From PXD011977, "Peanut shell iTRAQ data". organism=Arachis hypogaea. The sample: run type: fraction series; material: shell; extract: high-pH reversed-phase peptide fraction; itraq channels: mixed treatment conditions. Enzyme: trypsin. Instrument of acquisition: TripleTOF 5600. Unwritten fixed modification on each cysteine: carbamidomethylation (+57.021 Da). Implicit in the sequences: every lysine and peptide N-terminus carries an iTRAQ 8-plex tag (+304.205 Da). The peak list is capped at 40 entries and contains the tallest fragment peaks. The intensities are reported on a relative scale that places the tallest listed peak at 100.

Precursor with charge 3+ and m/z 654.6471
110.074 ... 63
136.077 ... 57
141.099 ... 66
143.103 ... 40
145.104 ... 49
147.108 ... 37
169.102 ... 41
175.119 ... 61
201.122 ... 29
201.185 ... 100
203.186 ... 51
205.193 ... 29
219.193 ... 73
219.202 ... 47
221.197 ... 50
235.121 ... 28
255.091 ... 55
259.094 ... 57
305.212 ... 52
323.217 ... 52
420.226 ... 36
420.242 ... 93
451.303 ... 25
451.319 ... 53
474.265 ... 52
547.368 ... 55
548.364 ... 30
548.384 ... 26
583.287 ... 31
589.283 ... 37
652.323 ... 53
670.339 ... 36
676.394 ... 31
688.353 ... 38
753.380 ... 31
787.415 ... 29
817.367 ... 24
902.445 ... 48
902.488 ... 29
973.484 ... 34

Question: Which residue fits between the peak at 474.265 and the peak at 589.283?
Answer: Gap: 115.018 | Match: aspartate (D) | Residue mass: 115.027

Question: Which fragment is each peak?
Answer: 175.119 [y1], 474.265 [y4], 589.283 [y5], 688.353 [y6], 902.445 [y8], 973.484 [y9], 420.242 [b1], 670.339 [b3], 817.367 [b4], 652.323 [b3-H2O], 136.077 [imm(Y)], 305.212 [intact tag]

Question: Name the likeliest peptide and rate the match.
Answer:
1. DYSM(ox)ATADVVDAEVR (prob. 0.99)

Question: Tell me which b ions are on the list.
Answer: b1, b3 and b4.

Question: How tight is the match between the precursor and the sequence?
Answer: The calculated m/z comes out at 654.6524, for an error of -8.1 ppm.

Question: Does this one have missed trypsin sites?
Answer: No missed cleavages.

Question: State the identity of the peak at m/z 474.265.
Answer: The peak at m/z 474.265 is y4: the last 4 residues (AEVR), charge 1+.